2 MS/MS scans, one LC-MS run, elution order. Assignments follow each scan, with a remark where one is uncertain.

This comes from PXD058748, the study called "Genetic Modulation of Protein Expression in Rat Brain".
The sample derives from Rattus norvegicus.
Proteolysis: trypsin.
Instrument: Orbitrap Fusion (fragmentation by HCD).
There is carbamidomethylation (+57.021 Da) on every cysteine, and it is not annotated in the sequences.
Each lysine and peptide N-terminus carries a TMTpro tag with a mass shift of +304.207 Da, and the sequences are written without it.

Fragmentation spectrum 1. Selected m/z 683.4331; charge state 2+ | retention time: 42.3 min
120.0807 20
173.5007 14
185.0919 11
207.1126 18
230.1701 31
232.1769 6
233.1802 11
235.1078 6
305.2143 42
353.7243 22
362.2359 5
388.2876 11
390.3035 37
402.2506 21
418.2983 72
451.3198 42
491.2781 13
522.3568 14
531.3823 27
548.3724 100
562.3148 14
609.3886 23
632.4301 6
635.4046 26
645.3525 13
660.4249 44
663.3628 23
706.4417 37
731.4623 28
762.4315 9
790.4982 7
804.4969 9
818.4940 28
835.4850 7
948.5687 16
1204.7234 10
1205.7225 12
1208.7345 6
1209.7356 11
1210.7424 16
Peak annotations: y1 451.3198, y2 548.3724, y5 835.4850, y6 948.5687, b1 418.2983, b2 531.3823, b3 632.4301, b5 818.4940, a1 390.3035, a5 790.4982, whole tag 305.2143
Best candidate: IITADPK
Probability: 0.55
Could also be: none close

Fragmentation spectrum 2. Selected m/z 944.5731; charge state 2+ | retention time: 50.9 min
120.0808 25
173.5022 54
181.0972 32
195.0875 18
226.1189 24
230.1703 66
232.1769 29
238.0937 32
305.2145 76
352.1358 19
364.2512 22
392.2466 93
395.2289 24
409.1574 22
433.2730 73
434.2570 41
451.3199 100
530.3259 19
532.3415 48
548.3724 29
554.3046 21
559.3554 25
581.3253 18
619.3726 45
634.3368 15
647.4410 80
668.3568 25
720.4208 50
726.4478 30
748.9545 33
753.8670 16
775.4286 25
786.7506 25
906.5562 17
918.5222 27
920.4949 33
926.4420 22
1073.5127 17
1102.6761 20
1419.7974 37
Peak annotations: y1 451.3199, y3 647.4410, y6 906.5562, y8 1102.6761, y12^2 748.9545, b1 392.2466, a1 364.2512, internal PPLS 395.2289, whole tag 305.2145
Best candidate: SPPLSPVGTTPVK
Probability: 0.70
Could also be: none close